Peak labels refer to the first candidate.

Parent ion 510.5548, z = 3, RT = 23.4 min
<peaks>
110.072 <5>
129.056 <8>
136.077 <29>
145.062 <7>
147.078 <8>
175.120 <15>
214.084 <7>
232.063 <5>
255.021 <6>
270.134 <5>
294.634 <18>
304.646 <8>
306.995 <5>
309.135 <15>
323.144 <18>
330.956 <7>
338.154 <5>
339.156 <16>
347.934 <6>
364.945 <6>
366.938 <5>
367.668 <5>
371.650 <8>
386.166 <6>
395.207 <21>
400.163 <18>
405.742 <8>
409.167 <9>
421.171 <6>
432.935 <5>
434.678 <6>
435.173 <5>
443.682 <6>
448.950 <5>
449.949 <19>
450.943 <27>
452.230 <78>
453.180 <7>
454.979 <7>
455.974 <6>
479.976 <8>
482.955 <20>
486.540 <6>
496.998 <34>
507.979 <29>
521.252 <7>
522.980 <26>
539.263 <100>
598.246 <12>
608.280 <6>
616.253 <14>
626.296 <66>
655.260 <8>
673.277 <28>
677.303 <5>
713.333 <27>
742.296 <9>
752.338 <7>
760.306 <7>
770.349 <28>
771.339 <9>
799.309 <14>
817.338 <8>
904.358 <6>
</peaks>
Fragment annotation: {"y5": 539.263, "y4": 452.230, "y6": 626.296, "Imm-Y": 136.077, "y8": 770.349, "b8": 673.277, "y7": 713.333, "y3": 395.207, "b10-18^2+": 400.163, "y1": 175.120, "b4": 309.135, "b7": 616.253, "b10-18": 799.309, "b7-18": 598.246, "b9-18": 742.296, "b10^2+": 409.167, "b10": 817.338, "b8-18": 655.260, "y6-18^2+": 304.646, "b9-18^2+": 371.650, "b9": 760.306, "internal-GS": 145.062, "y8-18": 752.338, "b6": 453.180, "y5-18": 521.252, "y6-18": 608.280, "b11-18^2+": 443.682, "b11": 904.358, "y5^2+": 270.134, "b6-18": 435.173, "Imm-H": 110.072}
Best hit: GGGHGSYGSGSSSGGYR (0.99)
Modified residues: none | Source protein: Keratin, type II cytoskeletal 1 (KRT1, P04264) | Position in protein: 572-588 | Organism: Homo sapiens | Precursor neutral mass: 1528.643 Da | Residues the ladder does not order: G1-H4, G5-S6, G15-Y16

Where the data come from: organism=Homo sapiens. The fragments were produced by HCD.